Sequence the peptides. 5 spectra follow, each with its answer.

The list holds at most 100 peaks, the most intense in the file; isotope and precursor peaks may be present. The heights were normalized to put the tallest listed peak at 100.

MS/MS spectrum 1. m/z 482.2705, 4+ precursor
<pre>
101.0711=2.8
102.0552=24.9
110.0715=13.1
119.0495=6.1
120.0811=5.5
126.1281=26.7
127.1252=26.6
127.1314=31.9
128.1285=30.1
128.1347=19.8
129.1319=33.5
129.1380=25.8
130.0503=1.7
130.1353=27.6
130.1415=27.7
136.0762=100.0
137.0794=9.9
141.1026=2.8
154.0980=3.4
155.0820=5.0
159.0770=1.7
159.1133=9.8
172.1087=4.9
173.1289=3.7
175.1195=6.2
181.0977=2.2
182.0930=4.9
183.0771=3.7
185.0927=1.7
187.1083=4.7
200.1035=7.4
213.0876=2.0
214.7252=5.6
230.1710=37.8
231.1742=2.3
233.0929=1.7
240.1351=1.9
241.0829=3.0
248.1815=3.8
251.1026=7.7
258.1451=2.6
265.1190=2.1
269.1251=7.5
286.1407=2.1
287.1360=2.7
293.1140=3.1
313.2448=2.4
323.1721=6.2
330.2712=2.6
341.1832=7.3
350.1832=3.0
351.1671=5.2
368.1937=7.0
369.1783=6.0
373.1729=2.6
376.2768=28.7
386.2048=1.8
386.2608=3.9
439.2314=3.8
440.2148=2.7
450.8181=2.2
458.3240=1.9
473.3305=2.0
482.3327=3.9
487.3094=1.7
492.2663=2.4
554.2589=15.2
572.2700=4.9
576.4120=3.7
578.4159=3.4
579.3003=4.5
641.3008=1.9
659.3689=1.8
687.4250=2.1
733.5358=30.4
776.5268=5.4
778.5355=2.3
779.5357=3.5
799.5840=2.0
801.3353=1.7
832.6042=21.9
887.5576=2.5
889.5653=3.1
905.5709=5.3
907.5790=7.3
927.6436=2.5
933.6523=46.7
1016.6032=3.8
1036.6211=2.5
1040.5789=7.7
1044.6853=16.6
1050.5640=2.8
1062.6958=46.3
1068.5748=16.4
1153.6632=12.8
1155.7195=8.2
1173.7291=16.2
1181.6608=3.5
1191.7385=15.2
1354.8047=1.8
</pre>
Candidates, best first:
- QASVADYEETVK[TMT6plex]K[TMT6plex] | 99%
Modifications: a TMT 6/10/11-plex tag on K12 and a TMT 6/10/11-plex tag on K13
Cleavages seen: 10 of 12
Protein's organism: Homo sapiens
Peaks accounted for: 101.0711 a1 | 102.0552 E immonium | 126.1281 reporter | 127.1252 reporter | 127.1314 reporter | 128.1285 reporter | 128.1347 reporter | 129.1319 reporter | 129.1380 reporter | 130.1353 reporter | 130.1415 reporter | 136.0762 Y immonium | 137.0794 Y immonium isotope | 159.0770 internal AS | 159.1133 internal SV-CO | 172.1087 a2 | 182.0930 b2-H2O | 183.0771 b2-NH3 | 187.1083 internal SV | 200.1035 b2 | 230.1710 tag ion | 231.1742 tag ion isotope | 240.1351 internal ASV-H2O | 258.1451 internal ASV | 265.1190 internal YE-CO | 269.1251 b3-H2O | 286.1407 internal VAD | 287.1360 b3 | 293.1140 internal YE | 368.1937 b4-H2O | 369.1783 b4-NH3 | 373.1729 internal SVAD | 376.2768 y1 | 386.2048 b4 | 439.2314 b5-H2O | 440.2148 b5-NH3 | 458.3240 y4-H2O++ | 554.2589 b6-H2O | 572.2700 b6 | 687.4250 internal ETVK[TMT6plex] | 733.5358 y2 | 832.6042 y3 | 933.6523 y4 | 1044.6853 y5-H2O | 1062.6958 y5 | 1173.7291 y6-H2O | 1191.7385 y6 | 1354.8047 y7

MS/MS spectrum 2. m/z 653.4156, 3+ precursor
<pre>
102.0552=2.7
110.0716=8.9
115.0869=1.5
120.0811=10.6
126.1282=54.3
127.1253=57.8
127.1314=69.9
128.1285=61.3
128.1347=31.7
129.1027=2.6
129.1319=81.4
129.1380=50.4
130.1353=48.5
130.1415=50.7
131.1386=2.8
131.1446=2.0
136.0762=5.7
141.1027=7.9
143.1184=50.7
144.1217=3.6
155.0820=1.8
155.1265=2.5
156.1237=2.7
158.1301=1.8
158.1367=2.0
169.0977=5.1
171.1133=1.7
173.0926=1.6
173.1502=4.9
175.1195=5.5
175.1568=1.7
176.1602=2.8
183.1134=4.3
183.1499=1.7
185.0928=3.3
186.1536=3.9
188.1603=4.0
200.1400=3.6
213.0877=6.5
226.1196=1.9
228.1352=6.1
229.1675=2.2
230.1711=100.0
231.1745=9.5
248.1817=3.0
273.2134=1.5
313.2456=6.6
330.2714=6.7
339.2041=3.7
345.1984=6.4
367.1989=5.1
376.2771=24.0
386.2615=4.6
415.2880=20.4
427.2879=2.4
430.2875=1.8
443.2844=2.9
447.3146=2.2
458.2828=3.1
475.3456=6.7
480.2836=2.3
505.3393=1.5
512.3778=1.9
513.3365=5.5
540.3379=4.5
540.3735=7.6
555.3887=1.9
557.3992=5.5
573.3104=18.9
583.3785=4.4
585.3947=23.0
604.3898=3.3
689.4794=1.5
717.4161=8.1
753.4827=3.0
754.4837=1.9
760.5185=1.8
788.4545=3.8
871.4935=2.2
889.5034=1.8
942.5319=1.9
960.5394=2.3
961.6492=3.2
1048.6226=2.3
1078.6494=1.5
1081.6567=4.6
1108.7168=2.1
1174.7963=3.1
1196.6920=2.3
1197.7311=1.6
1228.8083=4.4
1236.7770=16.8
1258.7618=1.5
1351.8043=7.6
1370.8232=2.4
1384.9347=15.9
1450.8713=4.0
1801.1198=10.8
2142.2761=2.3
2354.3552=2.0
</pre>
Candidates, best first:
- [TMT6plex]-DLDPIGK[TMT6plex]ATLVK[TMT6plex] picked at isotope +1 | 99%
Modifications: a TMT 6/10/11-plex tag on the N-terminus, a TMT 6/10/11-plex tag on K7 and a TMT 6/10/11-plex tag on K12
Cleavages seen: 8 of 11
Protein's organism: Homo sapiens
Peaks accounted for: 126.1282 reporter | 127.1253 reporter | 127.1314 reporter | 128.1285 reporter | 128.1347 reporter | 129.1319 reporter | 129.1380 reporter | 130.1353 reporter | 130.1415 reporter | 131.1386 reporter | 131.1446 reporter | 230.1711 tag ion | 231.1745 tag ion isotope | 345.1984 b1 | 376.2771 y1 | 430.2875 a2 | 458.2828 b2 | 475.3456 y2 | 573.3104 b3 | 689.4794 y4 | 760.5185 y5 | 1174.7963 y7 | 1197.7311 b7 | 1351.8043 b9-H2O | 1384.9347 y9

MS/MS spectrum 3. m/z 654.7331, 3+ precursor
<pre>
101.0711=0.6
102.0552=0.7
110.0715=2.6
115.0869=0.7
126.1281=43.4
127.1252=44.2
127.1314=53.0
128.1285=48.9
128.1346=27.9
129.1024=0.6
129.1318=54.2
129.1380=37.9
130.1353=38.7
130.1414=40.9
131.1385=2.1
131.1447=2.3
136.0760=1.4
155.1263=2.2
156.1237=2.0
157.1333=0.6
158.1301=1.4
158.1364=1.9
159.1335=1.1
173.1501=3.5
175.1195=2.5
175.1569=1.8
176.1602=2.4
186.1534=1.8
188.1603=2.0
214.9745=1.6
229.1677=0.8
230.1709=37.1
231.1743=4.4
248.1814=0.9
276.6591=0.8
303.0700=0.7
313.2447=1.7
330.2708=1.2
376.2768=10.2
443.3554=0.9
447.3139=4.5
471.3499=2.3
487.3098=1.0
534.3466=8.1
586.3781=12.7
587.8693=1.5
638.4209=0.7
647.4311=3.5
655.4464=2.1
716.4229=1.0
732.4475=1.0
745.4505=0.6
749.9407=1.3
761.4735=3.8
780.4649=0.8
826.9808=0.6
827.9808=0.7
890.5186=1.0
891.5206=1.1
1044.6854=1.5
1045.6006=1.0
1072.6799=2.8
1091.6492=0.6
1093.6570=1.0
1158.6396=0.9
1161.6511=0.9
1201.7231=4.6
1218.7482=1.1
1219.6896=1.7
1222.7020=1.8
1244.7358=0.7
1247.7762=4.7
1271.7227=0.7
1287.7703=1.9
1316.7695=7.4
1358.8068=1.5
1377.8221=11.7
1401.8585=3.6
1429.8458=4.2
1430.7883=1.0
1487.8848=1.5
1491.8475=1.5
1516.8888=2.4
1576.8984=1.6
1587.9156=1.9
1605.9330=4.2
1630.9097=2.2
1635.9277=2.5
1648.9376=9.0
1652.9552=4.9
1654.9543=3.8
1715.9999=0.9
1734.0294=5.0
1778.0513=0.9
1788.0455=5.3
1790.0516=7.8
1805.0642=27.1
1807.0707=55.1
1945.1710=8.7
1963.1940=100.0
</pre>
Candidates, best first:
- K[TMT6plex]LDEK[TMT6plex]ENLSAK[TMT6plex] | 85%
- [TMT6plex]-KLDEK[TMT6plex]ENLSAK[TMT6plex] | 15%
The fragments leave the site open.
Modifications: a TMT 6/10/11-plex tag on K1, a TMT 6/10/11-plex tag on K5 and a TMT 6/10/11-plex tag on K11
Cleavages seen: 9 of 10
Protein's organism: Homo sapiens
Peaks accounted for, taking the likeliest candidate: 102.0552 E immonium | 126.1281 reporter | 127.1252 reporter | 127.1314 reporter | 128.1285 reporter | 128.1346 reporter | 129.1318 reporter | 129.1380 reporter | 130.1353 reporter | 130.1414 reporter | 131.1385 reporter | 131.1447 reporter | 230.1709 tag ion | 231.1743 tag ion isotope | 330.2708 a1 | 376.2768 y1 | 443.3554 a2 | 447.3139 y2 | 471.3499 b2 | 534.3466 y3 | 586.3781 b3 | 647.4311 y4 | 761.4735 y5 | 890.5186 y6 | 891.5206 y6 isotope | 1044.6854 a5 | 1072.6799 b5 | 1201.7231 b6 | 1247.7762 y7 | 1358.8068 y8-H2O | 1491.8475 y9 | 1587.9156 y10-NH3

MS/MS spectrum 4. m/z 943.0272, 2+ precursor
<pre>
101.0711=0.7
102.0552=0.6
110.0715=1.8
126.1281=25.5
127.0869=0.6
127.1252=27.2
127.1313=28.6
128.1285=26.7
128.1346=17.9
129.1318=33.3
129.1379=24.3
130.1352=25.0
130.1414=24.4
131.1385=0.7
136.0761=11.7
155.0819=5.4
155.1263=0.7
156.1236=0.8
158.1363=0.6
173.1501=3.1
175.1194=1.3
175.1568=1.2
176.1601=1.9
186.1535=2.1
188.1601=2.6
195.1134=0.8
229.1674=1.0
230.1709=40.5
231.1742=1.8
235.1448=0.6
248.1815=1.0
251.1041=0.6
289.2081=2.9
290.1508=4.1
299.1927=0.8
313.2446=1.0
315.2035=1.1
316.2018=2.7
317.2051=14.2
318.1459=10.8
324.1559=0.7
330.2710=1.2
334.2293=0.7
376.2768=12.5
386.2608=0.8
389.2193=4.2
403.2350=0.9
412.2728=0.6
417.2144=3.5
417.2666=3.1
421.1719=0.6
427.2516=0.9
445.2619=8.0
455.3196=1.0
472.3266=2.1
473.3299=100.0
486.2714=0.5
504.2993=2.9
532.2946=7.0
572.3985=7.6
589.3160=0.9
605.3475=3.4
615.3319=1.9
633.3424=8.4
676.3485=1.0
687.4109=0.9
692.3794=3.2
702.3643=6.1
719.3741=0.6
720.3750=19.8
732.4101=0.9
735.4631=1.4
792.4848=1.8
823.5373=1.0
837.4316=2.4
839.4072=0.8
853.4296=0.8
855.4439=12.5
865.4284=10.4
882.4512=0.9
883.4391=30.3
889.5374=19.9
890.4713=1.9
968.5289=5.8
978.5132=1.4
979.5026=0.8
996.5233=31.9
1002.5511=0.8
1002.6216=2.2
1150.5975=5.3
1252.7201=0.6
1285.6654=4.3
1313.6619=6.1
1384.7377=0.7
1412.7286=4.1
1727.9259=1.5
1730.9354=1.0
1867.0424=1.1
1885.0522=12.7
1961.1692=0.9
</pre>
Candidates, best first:
- [TMT6plex]-SQSTSYLPGYVPK[TMT6plex] | 99%
Modifications: a TMT 6/10/11-plex tag on the N-terminus and a TMT 6/10/11-plex tag on K13
Cleavages seen: 12 of 12
Protein's organism: Homo sapiens
Peaks accounted for: 101.0711 Q immonium | 126.1281 reporter | 127.0869 internal PG-CO | 127.1252 reporter | 127.1313 reporter | 128.1285 reporter | 128.1346 reporter | 129.1318 reporter | 129.1379 reporter | 130.1352 reporter | 130.1414 reporter | 131.1385 reporter | 136.0761 Y immonium | 155.0819 internal PG | 230.1709 tag ion | 231.1742 tag ion isotope | 251.1041 internal SY | 289.2081 a1 | 317.2051 b1 | 318.1459 internal PGY | 376.2768 y1 | 417.2144 internal PGYV | 417.2666 a2 | 427.2516 b2-H2O | 445.2619 b2 | 455.3196 y2-H2O | 473.3299 y2 | 504.2993 a3 | 532.2946 b3 | 572.3985 y3 | 605.3475 a4 | 615.3319 b4-H2O | 633.3424 b4 | 692.3794 a5 | 702.3643 b5-H2O | 720.3750 b5 | 735.4631 y4 | 792.4848 y5 | 855.4439 a6 | 865.4284 b6-H2O | 883.4391 b6 | 889.5374 y6 | 968.5289 a7 | 978.5132 b7-H2O | 979.5026 b7-NH3 | 996.5233 b7 | 1002.6216 y7 | 1150.5975 b9 | 1252.7201 y9 | 1285.6654 a10 | 1313.6619 b10 | 1384.7377 a11 | 1412.7286 b11 | 1885.0522 parent

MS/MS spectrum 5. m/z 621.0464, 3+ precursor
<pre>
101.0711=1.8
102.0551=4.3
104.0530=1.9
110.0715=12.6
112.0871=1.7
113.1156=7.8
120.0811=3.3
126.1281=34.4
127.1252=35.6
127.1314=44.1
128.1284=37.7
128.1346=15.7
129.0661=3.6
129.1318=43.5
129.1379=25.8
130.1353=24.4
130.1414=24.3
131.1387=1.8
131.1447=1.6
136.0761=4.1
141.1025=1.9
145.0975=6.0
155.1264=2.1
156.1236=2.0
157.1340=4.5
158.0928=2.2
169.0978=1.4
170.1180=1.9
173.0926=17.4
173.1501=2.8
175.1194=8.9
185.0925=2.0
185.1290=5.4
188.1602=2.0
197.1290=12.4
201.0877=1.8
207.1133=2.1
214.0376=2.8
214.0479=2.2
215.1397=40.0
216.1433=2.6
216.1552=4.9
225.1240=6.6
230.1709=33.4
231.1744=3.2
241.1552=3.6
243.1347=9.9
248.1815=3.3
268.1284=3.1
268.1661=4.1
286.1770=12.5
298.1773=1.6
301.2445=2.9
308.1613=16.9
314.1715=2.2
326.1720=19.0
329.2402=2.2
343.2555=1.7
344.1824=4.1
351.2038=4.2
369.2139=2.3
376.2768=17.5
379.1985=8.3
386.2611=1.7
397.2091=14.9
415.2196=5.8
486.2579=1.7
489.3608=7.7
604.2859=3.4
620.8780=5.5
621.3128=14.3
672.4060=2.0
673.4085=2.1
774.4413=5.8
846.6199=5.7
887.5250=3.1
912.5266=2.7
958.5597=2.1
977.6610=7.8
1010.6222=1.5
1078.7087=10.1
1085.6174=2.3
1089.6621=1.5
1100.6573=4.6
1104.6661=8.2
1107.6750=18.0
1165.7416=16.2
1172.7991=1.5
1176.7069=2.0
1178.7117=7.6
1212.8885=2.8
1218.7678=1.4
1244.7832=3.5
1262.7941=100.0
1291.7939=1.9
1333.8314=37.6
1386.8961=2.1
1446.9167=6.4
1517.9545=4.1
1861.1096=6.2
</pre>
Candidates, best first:
- EITALAPSTMK[TMT6plex]IK[TMT6plex] | 99%
Modifications: a TMT 6/10/11-plex tag on K11 and a TMT 6/10/11-plex tag on K13
Cleavages seen: 11 of 12
Peaks accounted for: 102.0551 a1 | 104.0530 M immonium | 126.1281 reporter | 127.1252 reporter | 127.1314 reporter | 128.1284 reporter | 128.1346 reporter | 129.1318 reporter | 129.1379 reporter | 130.1353 reporter | 130.1414 reporter | 131.1387 reporter | 131.1447 reporter | 141.1025 internal AP-CO | 145.0975 internal TA-CO | 157.1340 internal AL-CO | 169.0978 internal AP | 173.0926 internal TA | 185.0925 internal PS | 185.1290 internal AL | 215.1397 a2 | 216.1433 a2 isotope | 225.1240 b2-H2O | 230.1709 tag ion | 231.1744 tag ion isotope | 243.1347 b2 | 268.1661 internal ITA-H2O | 286.1770 internal ITA | 326.1720 b3-H2O | 344.1824 b3 | 369.2139 internal LAPS | 376.2768 y1 | 397.2091 b4-H2O | 415.2196 b4 | 489.3608 y2 | 774.4413 internal PSTMK[TMT6plex] | 846.6199 y3 | 887.5250 internal PSTMK[TMT6plex]I | 977.6610 y4 | 1078.7087 y5 | 1165.7416 y6 | 1244.7832 y7-H2O | 1262.7941 y7 | 1333.8314 y8 | 1446.9167 y9 | 1517.9545 y10

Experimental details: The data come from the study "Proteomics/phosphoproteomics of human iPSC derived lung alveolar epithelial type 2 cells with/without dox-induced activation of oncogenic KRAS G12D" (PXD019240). Species sampled: Homo sapiens. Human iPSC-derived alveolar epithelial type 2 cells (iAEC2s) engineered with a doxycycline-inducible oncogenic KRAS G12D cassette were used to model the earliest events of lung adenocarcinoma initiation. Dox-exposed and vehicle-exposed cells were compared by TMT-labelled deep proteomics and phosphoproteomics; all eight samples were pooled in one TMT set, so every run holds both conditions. Protease for the digest: trypsin. Data were collected on Q Exactive HF-X. The software merged each recognised isotope cluster into one peak at charge 1.